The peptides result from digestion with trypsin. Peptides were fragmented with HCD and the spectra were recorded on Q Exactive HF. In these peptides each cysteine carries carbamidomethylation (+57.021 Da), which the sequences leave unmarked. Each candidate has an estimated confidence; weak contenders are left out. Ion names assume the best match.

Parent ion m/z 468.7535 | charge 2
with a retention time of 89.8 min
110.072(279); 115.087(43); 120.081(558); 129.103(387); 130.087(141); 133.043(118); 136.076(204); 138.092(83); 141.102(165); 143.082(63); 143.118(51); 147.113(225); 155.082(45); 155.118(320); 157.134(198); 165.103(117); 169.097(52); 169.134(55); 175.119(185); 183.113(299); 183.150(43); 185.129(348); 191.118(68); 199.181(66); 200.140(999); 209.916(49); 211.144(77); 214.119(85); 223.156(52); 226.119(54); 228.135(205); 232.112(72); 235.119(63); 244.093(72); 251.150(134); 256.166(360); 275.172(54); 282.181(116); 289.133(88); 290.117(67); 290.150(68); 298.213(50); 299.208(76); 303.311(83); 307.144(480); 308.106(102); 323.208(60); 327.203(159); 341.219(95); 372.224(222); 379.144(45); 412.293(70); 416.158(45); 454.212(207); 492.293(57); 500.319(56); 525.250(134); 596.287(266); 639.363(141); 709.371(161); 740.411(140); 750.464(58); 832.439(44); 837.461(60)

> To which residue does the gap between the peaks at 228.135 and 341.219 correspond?
Delta = 113.084; match: leucine or isoleucine (L/I) (residue mass 113.084).

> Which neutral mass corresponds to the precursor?
935.492 Da, which is the difference m/z − 1.00728 multiplied by 2.

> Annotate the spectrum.
y1 = 147.113; y2 = 307.144; y3 = 454.212; y4 = 525.250; y5 = 596.287; y6 = 709.371; b2 = 228.135; b3 = 341.219; y1-H2O = 129.103; y1-NH3 = 130.087; y2-H2O = 289.133; y2-NH3 = 290.117; b3-H2O = 323.208; a2 = 200.140; int. AAF = 290.150; int. LLA = 298.213; int. AFC = 379.144; imm(F) = 120.081; imm(C(cam)) = 133.043

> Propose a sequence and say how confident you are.
NLLAAFCK
Conf.: 0.99
Another precursor seems to contribute: LAAAILGGVDQIHIKPGAK (4+), giving b2 = 185.129; b3 = 256.166; y3 = 275.172; b4 = 327.203; y4 = 372.224; y5 = 500.319; y7 = 750.464